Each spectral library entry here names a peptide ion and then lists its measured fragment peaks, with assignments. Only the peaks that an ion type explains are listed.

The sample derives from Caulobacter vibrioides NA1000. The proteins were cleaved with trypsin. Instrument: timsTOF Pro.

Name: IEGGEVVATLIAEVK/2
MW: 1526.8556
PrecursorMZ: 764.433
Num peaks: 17
215.136 20 a2
343.163 12 GGEV internal
357.182 21 b4
468.214 22 b5-H2O
486.219 22 b5
559.339 13 y5
567.272 12 b6-H2O
585.293 34 b6
672.430 26 y6
684.354 56 b7
755.381 26 b8
755.426 18 prec-H2O 2+
755.930 19 prec-NH3 2+
773.475 93 y7
943.583 100 y9
1042.645 50 y10
1285.744 26 y13
Estimated confidence: 99%